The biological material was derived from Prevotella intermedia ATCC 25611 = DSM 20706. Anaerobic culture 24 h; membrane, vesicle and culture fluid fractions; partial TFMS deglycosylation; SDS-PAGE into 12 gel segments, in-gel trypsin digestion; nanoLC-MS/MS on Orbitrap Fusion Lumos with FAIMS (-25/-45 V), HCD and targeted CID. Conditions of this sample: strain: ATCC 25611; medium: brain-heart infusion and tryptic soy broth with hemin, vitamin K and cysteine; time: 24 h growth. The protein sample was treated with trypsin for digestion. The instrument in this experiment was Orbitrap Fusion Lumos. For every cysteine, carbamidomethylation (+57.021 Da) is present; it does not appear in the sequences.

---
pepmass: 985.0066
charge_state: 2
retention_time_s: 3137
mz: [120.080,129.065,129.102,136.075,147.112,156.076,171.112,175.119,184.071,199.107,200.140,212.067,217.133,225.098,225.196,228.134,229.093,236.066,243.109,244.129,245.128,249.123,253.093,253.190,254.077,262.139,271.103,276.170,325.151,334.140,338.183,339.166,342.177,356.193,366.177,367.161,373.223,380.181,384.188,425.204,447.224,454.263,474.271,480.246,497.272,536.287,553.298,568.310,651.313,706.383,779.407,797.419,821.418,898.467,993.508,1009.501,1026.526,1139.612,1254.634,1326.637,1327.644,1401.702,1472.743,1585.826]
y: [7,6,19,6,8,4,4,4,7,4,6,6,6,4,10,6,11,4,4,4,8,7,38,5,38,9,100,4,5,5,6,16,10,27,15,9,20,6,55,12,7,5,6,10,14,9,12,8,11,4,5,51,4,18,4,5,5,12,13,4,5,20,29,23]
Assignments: {"120.08": "imm F", "129.07": "a1", "129.10": "y1-H2O", "136.08": "imm Y", "147.11": "y1", "171.11": "TP-CO internal", "199.11": "TP internal", "200.14": "NI-CO internal", "217.13": "PF-CO internal", "228.13": "NI internal", "243.11": "a2", "244.13": "y2-H2O", "245.13": "PF internal", "253.09": "b2-H2O", "254.08": "b2-NH3", "262.14": "y2", "271.10": "b2", "276.17": "FK internal", "334.14": "AFD internal", "356.19": "a3", "366.18": "b3-H2O", "367.16": "b3-NH3", "373.22": "PFK internal", "384.19": "b3", "425.20": "y3", "447.22": "LAFD internal", "474.27": "TPFK internal", "480.25": "b4-NH3", "497.27": "b4", "536.29": "PFKY internal", "553.30": "y4", "568.31": "b5", "651.31": "PFKYD internal", "779.41": "y6-H2O", "797.42": "y6", "898.47": "y7", "1009.50": "y8-NH3", "1026.53": "y8", "1139.61": "y9", "1254.63": "y10", "1401.70": "y11", "1472.74": "y12", "1585.83": "y13"}
Call: [Acetyl]-NNILAFDLQTPFKYDK
Assignment confidence: fair, 70%
Other candidates: none of these (speculative, 30%)
Precursor neutral mass: 1967.999 Da